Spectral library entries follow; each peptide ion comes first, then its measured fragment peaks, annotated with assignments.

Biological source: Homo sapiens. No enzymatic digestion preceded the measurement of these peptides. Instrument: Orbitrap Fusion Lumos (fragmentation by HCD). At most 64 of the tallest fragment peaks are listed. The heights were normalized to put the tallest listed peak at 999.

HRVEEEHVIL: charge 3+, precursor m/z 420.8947
110.071	454	immonium H
120.081	142	?
123.117	24	?
127.087	45	?
129.102	184	?
130.065	28	?
130.086	28	?
132.102	134	y1
136.076	146	?
140.118	23	?
143.118	33	?
155.081	24	?
159.092	45	?
159.113	26	?
161.092	24	?
162.112	23	?
173.129	65	?
175.119	68	?
185.165	27	?
186.124	53	?
201.123	44	?
219.134	78	?
245.186	77	y2
251.151	53	?
254.174	24	?
267.108	50	int. EH
297.147	150	?
306.479	98	?
312.714	43	?
330.170	38	?
365.192	36	?
367.864	28	?
390.685	148	b6++
400.915	25	?
406.268	29	?
414.919	22	?
437.220	32	?
441.676	34	?
445.217	742	?
450.210	40	b7-H2O++
450.704	29	b7-NH3++
459.215	999	b7++
464.261	34	?
475.241	36	?
494.314	39	?
494.753	77	?
496.261	89	?
508.749	91	b8++
515.295	53	?
522.279	29	b4
530.336	26	?
596.331	21	?
604.323	51	?
624.322	34	?
631.333	27	?
632.334	29	?
651.320	79	b5
654.348	55	?
669.369	26	?
673.344	26	?
682.342	120	?
752.370	77	a6
780.364	713	b6
917.423	111	b7
Reliability: very strong, 99%

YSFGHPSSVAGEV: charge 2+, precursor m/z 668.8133
110.071	182	immonium H
118.086	320	y1
120.081	357	immonium F
127.087	131	?
129.066	167	int. AG
129.102	384	?
136.076	643	immonium Y
141.066	142	?
143.082	124	?
155.081	197	?
159.076	320	int. GE-CO
170.045	120	?
171.076	269	?
183.113	169	?
185.092	81	int. PS
187.071	720	int. GE
223.108	188	a2
226.118	157	?
229.118	711	y2-H2O
242.114	82	?
247.129	78	y2
251.102	136	b2
258.108	304	int. AGE
272.124	146	int. PSS
286.140	161	y3-H2O
328.126	101	?
375.187	74	y4
412.218	91	?
467.724	261	?
545.751	73	b11++
564.255	304	a5
584.277	74	?
592.251	667	b5
596.279	75	?
628.295	98	?
637.434	216	?
712.340	86	?
745.370	84	y8
781.363	99	?
783.378	82	?
845.356	159	b8-H2O
863.362	242	b8
870.409	142	?
927.433	155	?
934.441	240	a9
938.432	152	?
941.452	78	?
944.424	429	b9-H2O
962.437	549	b9
969.437	178	?
995.453	156	?
1005.479	122	a10
1015.462	82	b10-H2O
1016.466	108	?
1033.472	736	b10
1056.474	154	?
1062.503	82	a11
1072.487	99	b11-H2O
1086.521	83	y11
1090.495	999	b11
1108.712	104	?
1173.555	81	y12
1191.544	114	a12
1219.537	559	b12
Reliability: very strong, 99%

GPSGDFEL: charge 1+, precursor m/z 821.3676
110.071	72	?
115.087	78	?
120.081	505	immonium F
127.087	574	a2
129.102	220	?
143.082	94	?
145.061	62	int. SG
155.082	454	b2
157.097	114	int. PS-CO
167.082	105	int. PS-H2O
171.076	228	?
185.092	159	int. PS
187.072	67	?
197.092	64	?
224.103	322	?
226.119	82	?
235.108	116	int. DF-CO
242.113	522	b3
243.134	259	y2-H2O
249.123	178	int. FE-CO
260.088	161	int. SGD
261.145	67	y2
263.102	141	int. DF
277.118	501	int. FE
281.124	156	b4-H2O
299.135	142	b4
311.135	107	?
320.124	168	int. GDF
325.150	95	?
333.119	71	?
339.129	179	?
350.146	362	?
351.130	89	?
353.146	106	?
357.140	999	int. PSGD
368.156	231	?
378.141	359	?
379.162	74	?
390.202	65	y3-H2O
392.150	91	?
396.151	720	b5-H2O
414.162	977	b5
421.171	73	?
431.158	68	?
449.167	166	int. GDFE
476.215	88	?
480.174	89	?
498.184	113	?
504.209	86	int. PSGDF
507.184	75	?
515.224	115	?
516.208	167	?
525.194	172	?
533.236	300	a6
543.220	266	b6-H2O
561.230	320	b6
633.252	77	int. PSGDFE
645.252	75	?
654.253	72	?
662.277	118	a7
672.262	246	b7-H2O
690.273	393	b7
764.347	122	y7
803.359	89	p-H2O
Reliability: very strong, 99%